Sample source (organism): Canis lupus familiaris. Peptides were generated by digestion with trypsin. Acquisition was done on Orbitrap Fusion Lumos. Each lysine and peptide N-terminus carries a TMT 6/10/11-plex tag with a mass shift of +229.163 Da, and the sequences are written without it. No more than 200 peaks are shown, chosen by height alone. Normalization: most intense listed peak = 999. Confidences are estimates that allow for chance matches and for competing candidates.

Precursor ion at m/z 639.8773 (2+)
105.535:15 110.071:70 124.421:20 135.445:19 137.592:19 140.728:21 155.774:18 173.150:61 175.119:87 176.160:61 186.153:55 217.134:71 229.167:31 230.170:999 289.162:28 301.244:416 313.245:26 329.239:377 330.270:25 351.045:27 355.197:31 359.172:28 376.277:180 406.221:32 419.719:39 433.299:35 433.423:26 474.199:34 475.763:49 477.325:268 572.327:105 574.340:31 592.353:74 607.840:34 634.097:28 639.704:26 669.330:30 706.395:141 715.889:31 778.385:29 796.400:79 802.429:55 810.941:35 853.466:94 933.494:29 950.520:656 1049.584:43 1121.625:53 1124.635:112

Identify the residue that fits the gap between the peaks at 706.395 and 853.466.
The gap equals 147.071 and corresponds to phenylalanine (F), which has a residue mass of 147.068.

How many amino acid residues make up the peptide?
Residues: 7.

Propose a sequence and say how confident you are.
1. VPFNDTK | 99%

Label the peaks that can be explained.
[(376.277, "y1 +K"), (477.325, "y2 +T"), (592.353, "y3 +D"), (706.395, "y4 +N"), (853.466, "y5 +F"), (950.520, "y6 +P"), (475.763, "y6++"), (329.239, "b1 +V"), (802.429, "b5"), (574.340, "y3-H2O"), (933.494, "y6-NH3"), (301.244, "a1"), (359.172, "int(PFN)"), (474.199, "int(PFND)"), (230.170, "intact tag")]

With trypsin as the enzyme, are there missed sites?
Zero missed sites.